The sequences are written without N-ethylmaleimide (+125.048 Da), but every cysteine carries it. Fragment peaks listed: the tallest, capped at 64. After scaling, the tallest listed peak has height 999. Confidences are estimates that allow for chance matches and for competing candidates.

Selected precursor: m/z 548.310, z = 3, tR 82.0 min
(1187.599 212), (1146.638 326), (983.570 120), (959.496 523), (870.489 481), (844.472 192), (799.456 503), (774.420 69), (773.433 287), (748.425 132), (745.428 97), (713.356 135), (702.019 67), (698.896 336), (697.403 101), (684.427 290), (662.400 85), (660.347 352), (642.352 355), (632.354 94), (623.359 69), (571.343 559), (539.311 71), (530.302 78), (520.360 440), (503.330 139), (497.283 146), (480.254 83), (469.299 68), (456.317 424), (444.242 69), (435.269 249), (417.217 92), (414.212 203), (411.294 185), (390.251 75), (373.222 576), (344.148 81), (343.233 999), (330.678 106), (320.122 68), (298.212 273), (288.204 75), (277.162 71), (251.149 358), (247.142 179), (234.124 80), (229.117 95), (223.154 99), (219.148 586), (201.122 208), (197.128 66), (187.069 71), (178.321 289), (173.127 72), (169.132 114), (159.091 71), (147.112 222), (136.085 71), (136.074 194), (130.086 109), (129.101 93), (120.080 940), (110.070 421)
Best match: FVLHYIADLDIPVK (99%)
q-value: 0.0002
Order not fixed by the main ion series: P12-V13
Assignments:
(1187.599 212) [b(10)], (1146.638 326) [y(10)], (983.570 120) [y(9)], (959.496 523) [b(8)], (870.489 481) [y(8)], (844.472 192) [b(7)], (799.456 503) [y(7)], (774.420 69) [unassigned], (773.433 287) [b(6)], (748.425 132) [y(13)^2+], (745.428 97) [unassigned], (713.356 135) [unassigned], (702.019 67) [unassigned], (698.896 336) [y(12)^2+], (697.403 101) [unassigned], (684.427 290) [y(6)], (662.400 85) [unassigned], (660.347 352) [b(5)], (642.352 355) [y(11)^2+], (632.354 94) [a(5)], (623.359 69) [unassigned], (571.343 559) [y(5)], (539.311 71) [unassigned], (530.302 78) [unassigned], (520.360 440) [unassigned], (503.330 139) [unassigned], (497.283 146) [b(4)], (480.254 83) [b(8)^2+], (469.299 68) [unassigned], (456.317 424) [y(4)], (444.242 69) [unassigned], (435.269 249) [unassigned], (417.217 92) [unassigned], (414.212 203) [internal-LHY], (411.294 185) [unassigned], (390.251 75) [unassigned], (373.222 576) [unassigned], (344.148 81) [unassigned], (343.233 999) [y(3)], (330.678 106) [b(5)^2+], (320.122 68) [unassigned], (298.212 273) [unassigned], (288.204 75) [unassigned], (277.162 71) [unassigned], (251.149 358) [internal-LH], (247.142 179) [b(2)], (234.124 80) [unassigned], (229.117 95) [internal-DL], (223.154 99) [internal-LH-CO], (219.148 586) [a(2)], (201.122 208) [internal-DL-CO], (197.128 66) [internal-PV], (187.069 71) [internal-AD], (178.321 289) [unassigned], (173.127 72) [unassigned], (169.132 114) [internal-PV-CO], (159.091 71) [unassigned], (147.112 222) [y(1)], (136.085 71) [unassigned], (136.074 194) [Y immonium], (130.086 109) [y(1)-NH3], (129.101 93) [y(1)-H2O], (120.080 940) [F immonium], (110.070 421) [H immonium]

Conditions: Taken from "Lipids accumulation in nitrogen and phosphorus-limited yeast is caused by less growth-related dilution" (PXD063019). The study covers Yarrowia lipolytica and Rhodotorula toruloides. Experimental condition: strain: IFO0880; material: cells; method: label-free data-dependent acquisition, Orbitrap Fusion Lumos. Digestion was done with trypsin. Fragmentation mode: HCD.